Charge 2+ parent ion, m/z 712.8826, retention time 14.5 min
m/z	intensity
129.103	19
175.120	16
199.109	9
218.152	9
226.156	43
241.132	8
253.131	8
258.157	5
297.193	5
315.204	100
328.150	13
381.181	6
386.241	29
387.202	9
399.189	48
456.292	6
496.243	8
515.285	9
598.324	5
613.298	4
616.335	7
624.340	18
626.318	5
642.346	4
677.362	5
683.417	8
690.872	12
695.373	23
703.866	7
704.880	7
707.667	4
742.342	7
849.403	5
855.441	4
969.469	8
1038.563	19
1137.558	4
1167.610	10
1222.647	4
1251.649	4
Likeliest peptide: TREPEEINPAIR, very high
Monoisotopic mass: 1423.7419 Da | Mass error: +6.1 ppm | Bond coverage: 7 of 11 | Protein: endopeptidase La (SAMN02745219_00817, A0A1M6D3Z8) | Location: 354-365 | Precursor neutral mass: 1423.751 Da | Residues the ladder does not order: T1-R2, P4-E5, I7-N8, P9-A10
Fragment annotation: 1038.563 y9, 175.120 y1, 1167.610 y10, 387.202 b3, 969.469 b8, 683.417 y6, 241.132 b2-NH3, 742.342 b6, 456.292 y4, 258.157 b2, 613.298 b5, 1137.558 b10

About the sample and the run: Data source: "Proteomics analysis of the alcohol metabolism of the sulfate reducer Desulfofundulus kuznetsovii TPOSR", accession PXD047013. Sample: Desulfofundulus sp. TPOSR. Sample conditions: strain: TPOSR (DSM 110707); genome: GCF_011393055.1; material: cells; time: mid-exponential phase. Digestion enzyme: trypsin. Fragment spectra were generated by HCD and measured on Orbitrap Exploris 480.